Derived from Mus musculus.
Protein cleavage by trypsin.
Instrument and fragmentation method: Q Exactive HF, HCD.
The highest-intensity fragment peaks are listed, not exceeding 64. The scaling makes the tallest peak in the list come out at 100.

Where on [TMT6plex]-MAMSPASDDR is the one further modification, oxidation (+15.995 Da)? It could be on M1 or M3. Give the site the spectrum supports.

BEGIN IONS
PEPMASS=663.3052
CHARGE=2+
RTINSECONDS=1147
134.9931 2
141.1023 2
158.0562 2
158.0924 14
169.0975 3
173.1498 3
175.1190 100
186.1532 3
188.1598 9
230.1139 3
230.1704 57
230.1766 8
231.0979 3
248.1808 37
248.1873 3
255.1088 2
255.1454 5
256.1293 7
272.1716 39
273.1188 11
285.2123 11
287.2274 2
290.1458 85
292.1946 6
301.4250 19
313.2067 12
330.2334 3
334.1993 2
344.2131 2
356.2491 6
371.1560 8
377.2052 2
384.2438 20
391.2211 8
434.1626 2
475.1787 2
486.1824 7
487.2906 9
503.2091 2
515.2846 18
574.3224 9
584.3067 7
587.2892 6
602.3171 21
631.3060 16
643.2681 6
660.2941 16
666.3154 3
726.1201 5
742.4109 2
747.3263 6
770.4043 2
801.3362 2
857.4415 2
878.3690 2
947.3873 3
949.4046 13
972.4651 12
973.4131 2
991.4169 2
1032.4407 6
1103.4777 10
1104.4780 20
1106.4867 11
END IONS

A modification at M1 accounts for b(1) at 377.2052, y(8) at 878.3690 and y(9) at 949.4046, whereas one at M3 does not. Site: M1. Peptide: [TMT6plex]-M[Oxidation]AMSPASDDR.

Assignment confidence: 0.99
Matched peaks: 175.1190 y(1), 290.1458 y(2), 660.2941 y(6), 747.3263 y(7), 878.3690 y(8), 949.4046 y(9), 377.2052 b(1), 666.3154 b(4), 158.0924 y(1)-NH3, 273.1188 y(2)-NH3, 475.1787 y(4)-NH3, 643.2681 y(6)-NH3, 384.2438 b(2)-CH4SO, 515.2846 b(3)-CH4SO, 602.3171 b(4)-CH4SO, 770.4043 b(6)-CH4SO, 857.4415 b(7)-CH4SO, 972.4651 b(8)-CH4SO, 631.3060 precursor-CH4SO++, 256.1293 SPA internal, 371.1560 PASD internal, 486.1824 PASDD internal, 230.1704 whole tag